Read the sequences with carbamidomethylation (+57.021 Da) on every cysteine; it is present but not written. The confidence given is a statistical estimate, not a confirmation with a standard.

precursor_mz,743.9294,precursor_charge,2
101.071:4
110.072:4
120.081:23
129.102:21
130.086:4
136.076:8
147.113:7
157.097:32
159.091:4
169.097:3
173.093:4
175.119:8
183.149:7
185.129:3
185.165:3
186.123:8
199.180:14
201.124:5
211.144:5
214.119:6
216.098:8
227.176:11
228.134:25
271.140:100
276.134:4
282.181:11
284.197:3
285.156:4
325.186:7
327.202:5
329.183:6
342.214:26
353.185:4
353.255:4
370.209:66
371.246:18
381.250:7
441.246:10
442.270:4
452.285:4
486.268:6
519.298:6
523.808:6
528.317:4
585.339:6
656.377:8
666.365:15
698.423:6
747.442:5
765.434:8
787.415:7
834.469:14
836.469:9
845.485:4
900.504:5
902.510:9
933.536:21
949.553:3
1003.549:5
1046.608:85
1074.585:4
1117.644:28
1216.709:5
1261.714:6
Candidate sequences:
1. [+43.0058]-LNVAPLAVFQMLK (0.99)
Matched intensity: 69%
Observed mass: 1485.844 Da
Stretches of unproven order: Q10-L12
Peak assignments: y1 at 147.113; y4 at 519.298; y5 at 666.365; y6 at 765.434; y7 at 836.469; y8 at 949.553; y9 at 1046.608; y9^2+ at 523.808; y10 at 1117.644; y11 at 1216.709; b1 at 157.097; b2 at 271.140; b3 at 370.209; b4 at 441.246; y1-NH3 at 130.086; b3-NH3 at 353.185; a1 at 129.102; a3 at 342.214; AP internal at 169.097; PL-CO internal at 183.149; LA internal at 185.129; NV-CO internal at 186.123; PL internal at 211.144; NV internal at 214.119; FQ internal at 276.134; APL internal at 282.181; LAV internal at 284.197; NVA internal at 285.156; VAPL internal at 381.250; PLAVF internal at 528.317; PLAVFQ internal at 656.377; imm(Q) at 101.071; imm(F) at 120.081

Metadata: Sample: Homo sapiens. Sample details: material: cell line; strain: SNU119. The digest was prepared with trypsin. Fragmentation mode: HCD.